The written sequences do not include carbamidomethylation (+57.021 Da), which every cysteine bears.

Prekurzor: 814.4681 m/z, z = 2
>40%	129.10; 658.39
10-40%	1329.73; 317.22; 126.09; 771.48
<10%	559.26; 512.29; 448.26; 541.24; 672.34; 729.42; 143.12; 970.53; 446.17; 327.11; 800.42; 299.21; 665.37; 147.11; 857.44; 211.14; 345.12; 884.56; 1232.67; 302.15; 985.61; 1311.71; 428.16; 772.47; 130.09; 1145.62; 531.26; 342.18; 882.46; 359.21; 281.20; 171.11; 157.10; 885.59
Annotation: 147.11 [y1] | 317.22 [y2] | 448.26 [y3] | 658.39 [y5] | 771.48 [y6] | 884.56 [y7] | 985.61 [y8] | 1232.67 [y10] | 1329.73 [y11] | 665.37 [y11 2+] | 729.42 [y12 2+] | 171.11 [b2] | 299.21 [b3] | 857.44 [b8] | 970.53 [b9] | 1311.71 [b12] | 129.10 [y1-H2O] | 130.09 [y1-NH3] | 281.20 [b3-H2O] | 143.12 [a2] | 211.14 [int(IP)] | 302.15 [int(MK[+42.0106])] | 327.11 [int(PSC-H2O)] | 342.18 [int(PLM)] | 345.12 [int(PSC)] | 446.17 [int(PSCT)] | 512.29 [int(PLMK[+42.0106])] | 559.26 [int(PSCTI)] | 672.34 [int(PSCTII)] | 126.09 [immonium K(ac)-NH3]
Matches:
#1 GLKPSCTIIPLMK[+42.0106]K (99%)
Modifications: acetylation on K13; Elemental formula: C73H130N18O19S2; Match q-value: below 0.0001; Protein: Fatty acid synthase (FASN, P49327)

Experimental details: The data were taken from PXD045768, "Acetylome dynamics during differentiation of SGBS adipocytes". The sample derives from Homo sapiens. Conditions of this sample: strain: SGBS; material: differentiating adipocytes (cells); treatment: adipogenic differentiation; extract: acetyl-lysine immunoaffinity enriched peptides. The digest was prepared with trypsin. MS/MS acquired on Q Exactive HF.